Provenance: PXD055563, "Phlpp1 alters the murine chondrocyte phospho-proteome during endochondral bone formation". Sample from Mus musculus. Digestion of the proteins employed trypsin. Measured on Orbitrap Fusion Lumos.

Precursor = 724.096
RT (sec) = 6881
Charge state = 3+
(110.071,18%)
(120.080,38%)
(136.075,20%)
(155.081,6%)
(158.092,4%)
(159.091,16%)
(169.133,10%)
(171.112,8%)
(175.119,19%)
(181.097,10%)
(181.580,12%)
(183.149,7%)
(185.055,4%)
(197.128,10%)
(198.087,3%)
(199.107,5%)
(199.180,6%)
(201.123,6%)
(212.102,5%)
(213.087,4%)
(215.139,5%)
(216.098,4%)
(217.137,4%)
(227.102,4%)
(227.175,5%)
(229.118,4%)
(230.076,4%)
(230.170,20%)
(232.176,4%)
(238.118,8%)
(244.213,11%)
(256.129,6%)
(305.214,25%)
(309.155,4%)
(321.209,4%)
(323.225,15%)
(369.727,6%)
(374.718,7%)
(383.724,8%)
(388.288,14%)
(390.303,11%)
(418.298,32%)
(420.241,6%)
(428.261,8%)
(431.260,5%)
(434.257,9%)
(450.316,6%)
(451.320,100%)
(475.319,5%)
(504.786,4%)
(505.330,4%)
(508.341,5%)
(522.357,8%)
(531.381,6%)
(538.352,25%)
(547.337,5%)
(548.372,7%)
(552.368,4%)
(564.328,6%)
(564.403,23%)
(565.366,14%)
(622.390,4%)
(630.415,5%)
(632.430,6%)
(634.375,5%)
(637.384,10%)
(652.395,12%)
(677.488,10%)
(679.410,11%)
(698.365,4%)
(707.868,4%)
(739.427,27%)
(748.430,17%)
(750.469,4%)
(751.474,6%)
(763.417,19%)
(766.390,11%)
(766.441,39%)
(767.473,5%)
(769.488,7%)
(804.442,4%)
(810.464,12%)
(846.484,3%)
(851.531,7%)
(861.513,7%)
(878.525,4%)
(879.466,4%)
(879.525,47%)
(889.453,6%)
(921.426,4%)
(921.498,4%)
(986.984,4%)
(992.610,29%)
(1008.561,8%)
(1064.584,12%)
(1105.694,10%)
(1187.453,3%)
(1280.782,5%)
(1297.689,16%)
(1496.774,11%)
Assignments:
- y1, 451.320
- y2, 538.352
- y3, 652.395
- y4, 739.427
- y5, 810.464
- y7, 1008.561
- y7^2, 504.786
- b1, 418.298
- b2, 565.366
- b3, 679.410
- b4, 766.441
- b5, 879.525
- b6, 992.610
- b7, 1105.694
- b4-H2O, 748.430
- b5-H2O, 861.513
- a1, 390.303
- a5, 851.531
- GP internal, 155.081
- LG internal, 171.112
- PT-H2O internal, 181.097
- PT internal, 199.107
- LL-CO internal, 199.180
- SL internal, 201.123
- LL internal, 227.175
- GPT-H2O internal, 238.118
- GPT internal, 256.129
- Imm-F, 120.080
- intact tag, 305.214
Peptide matches:
- [+304.2071]-LFNSLLLGPTASNSK[+304.2071] | confident, 99%
Formula: C86[13C]14H166N20[15N]4O28
Theoretical neutral mass: 2169.2654 Da
Cleavages seen: 13 of 14
Neutral mass: 2169.266 Da
Order not fixed by the main ion series: P9-T10